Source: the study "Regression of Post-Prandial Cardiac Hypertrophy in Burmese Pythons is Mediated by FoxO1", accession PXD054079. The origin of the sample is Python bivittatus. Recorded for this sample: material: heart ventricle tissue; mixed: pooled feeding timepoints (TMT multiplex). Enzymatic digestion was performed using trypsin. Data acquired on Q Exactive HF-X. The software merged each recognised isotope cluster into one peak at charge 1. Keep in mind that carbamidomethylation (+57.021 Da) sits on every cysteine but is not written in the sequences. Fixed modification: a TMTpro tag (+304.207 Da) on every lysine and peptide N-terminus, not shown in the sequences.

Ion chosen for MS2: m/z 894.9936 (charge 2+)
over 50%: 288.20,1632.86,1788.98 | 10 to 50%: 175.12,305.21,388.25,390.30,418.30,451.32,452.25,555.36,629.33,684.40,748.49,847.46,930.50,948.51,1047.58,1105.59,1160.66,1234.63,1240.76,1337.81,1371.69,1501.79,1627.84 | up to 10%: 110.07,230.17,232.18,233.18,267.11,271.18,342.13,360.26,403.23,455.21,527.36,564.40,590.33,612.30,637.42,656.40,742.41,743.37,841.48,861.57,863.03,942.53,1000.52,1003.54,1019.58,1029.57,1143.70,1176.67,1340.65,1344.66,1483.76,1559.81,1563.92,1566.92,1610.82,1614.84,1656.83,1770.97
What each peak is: y1 +R at 175.12, y2 +L at 288.20, y3 +D at 403.23, y5 +PE at 629.33, y6 +L at 742.41, y7 +V at 841.48, y8 +T at 942.53, y9 +Y at 1105.59, y10 +E at 1234.63, y11 +H at 1371.69, b1 +L at 418.30, b2 +H at 555.36, b3 +E at 684.40, b4 +Y at 847.46, b5 +T at 948.51, b6 +V at 1047.58, b7 +L at 1160.66, b10 +PED at 1501.79, y2-17 at 271.18, y5-17 at 612.30, b5-18 at 930.50, b6-18 at 1029.57, b10-18 at 1483.76, a1 at 390.30, a2 at 527.36, a3 at 656.40, a6 at 1019.58, p at 1788.98, int HE at 267.11, int PED at 342.13, int LPED at 455.21, Imm-H at 110.07, whole tag at 305.21
Ranked matches: {"LHEYTVLPEDLR": 0.99}
Chemical formula: C75[13C]7H130N18[15N]2O24
Theoretical neutral mass: 1787.9742 Da
Precursor neutral mass: 1787.973 Da